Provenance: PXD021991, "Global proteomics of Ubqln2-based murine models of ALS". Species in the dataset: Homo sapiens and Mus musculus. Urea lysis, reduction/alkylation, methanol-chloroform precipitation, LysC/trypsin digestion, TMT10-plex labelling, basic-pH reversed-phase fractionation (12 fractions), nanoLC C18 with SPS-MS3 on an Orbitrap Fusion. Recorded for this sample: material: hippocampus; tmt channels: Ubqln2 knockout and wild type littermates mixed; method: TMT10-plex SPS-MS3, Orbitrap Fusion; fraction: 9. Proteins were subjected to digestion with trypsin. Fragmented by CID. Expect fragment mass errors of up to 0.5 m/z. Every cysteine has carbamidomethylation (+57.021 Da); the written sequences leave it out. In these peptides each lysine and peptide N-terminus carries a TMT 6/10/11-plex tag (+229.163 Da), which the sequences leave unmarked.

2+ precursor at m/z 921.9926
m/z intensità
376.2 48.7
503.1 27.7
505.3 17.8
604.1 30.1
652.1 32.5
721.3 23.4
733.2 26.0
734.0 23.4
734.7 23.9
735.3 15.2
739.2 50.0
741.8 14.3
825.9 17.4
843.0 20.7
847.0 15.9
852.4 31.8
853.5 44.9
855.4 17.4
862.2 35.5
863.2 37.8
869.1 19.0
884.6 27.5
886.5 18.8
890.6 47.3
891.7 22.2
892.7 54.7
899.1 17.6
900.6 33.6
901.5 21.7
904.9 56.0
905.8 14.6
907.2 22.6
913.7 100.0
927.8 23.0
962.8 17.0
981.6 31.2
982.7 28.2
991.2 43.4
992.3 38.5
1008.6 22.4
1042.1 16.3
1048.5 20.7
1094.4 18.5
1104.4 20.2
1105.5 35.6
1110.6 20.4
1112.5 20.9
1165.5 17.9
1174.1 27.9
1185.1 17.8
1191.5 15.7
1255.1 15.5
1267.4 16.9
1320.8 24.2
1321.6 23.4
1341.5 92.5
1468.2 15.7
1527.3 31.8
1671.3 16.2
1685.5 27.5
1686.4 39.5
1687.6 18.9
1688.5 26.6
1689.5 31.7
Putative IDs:
  SSVTEEELSFEK 99%
Modifications: only the fixed ones
Molecular formula: C75[13C]8H133N15[15N]2O29
Calculated monoisotopic mass: 1841.9664 Da
Precursor error: +2.3 ppm
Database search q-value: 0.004
From protein: Cytoplasmic protein NCK2 (Nck2, O55033)
Position in protein: 207-218
Protein's organism: Mus musculus
Interpreted peaks: 376.2 y1; 503.1 b3; 505.3 y2; 604.1 b4; 652.1 y3; 721.3 y4-H2O; 733.2 b5; 739.2 y4; 852.4 y5; 862.2 b6; 913.7 p-NH3²⁺; 981.6 y6; 991.2 b7; 1104.4 b8; 1110.6 y7; 1191.5 b9